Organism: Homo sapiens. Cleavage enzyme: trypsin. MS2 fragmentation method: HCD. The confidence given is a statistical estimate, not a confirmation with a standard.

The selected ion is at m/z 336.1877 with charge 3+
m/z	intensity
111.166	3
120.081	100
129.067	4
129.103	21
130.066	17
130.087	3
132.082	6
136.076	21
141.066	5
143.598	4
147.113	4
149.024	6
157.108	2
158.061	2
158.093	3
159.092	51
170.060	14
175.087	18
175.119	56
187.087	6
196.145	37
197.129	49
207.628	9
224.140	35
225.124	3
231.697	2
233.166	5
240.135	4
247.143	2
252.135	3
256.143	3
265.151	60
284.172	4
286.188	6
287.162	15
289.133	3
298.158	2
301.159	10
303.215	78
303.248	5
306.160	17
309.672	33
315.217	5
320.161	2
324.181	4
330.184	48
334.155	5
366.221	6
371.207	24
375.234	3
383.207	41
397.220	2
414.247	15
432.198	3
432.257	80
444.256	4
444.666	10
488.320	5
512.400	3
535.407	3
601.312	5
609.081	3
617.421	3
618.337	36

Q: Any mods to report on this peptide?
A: No, none.

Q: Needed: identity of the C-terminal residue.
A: Arginine, i.e. R.

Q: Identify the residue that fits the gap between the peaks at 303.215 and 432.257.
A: The observed gap, 129.042, agrees with the residue mass of glutamate (E), 129.043.

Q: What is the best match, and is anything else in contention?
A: {"QLFWEKR": "99%"}

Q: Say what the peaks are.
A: imm F 120.081, y3 432.257, y2 303.215, y1 175.119, imm W 159.092, precursor-H2O^3 330.184, y5^2 383.207, y4 618.337, b2-H2O 224.140, y4^2 309.672, b3-H2O 371.207, int(FW-CO) 306.160, y3-H2O 414.247, y4-NH3^2 301.159, y3-H2O^2 207.628, y2-NH3 286.188, y4-NH3 601.312, int(FW) 334.155, y2-NH3^2 143.598, y1-NH3 158.093, b2-NH3 225.124, y1-H2O 157.108